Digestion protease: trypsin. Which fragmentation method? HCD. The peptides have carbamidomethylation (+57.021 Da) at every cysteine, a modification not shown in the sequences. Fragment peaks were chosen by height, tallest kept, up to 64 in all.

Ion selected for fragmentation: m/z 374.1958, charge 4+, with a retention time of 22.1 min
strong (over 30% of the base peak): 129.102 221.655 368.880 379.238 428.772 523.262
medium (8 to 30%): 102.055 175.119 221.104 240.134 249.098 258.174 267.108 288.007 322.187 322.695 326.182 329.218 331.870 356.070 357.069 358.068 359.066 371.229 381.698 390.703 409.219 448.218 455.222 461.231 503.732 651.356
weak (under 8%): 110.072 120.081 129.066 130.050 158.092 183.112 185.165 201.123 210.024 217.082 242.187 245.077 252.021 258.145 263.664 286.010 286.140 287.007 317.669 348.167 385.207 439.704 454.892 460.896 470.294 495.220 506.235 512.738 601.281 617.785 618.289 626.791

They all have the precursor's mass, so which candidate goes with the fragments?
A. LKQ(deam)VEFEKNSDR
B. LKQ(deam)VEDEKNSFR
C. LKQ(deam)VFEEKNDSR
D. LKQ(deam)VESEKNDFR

The answer is B.

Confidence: almost certain
Labelled peaks:
523.262 y4
409.219 y3
381.698 y6-H2O++
175.119 y1
102.055 imm(E)
448.218 y7++
390.703 y6++
503.732 y8-H2O++
326.182 y5++
322.187 y2
371.229 b3
651.356 y5
461.231 y11+++ iso1
242.187 b2
460.896 y11+++
512.738 y8++
506.235 y4-NH3
120.081 imm(F)
317.669 y5-NH3++
439.704 y7-NH3++
618.289 y10-H2O++ iso1
470.294 b4
617.785 y10-H2O++
158.092 y1-NH3
626.791 y10++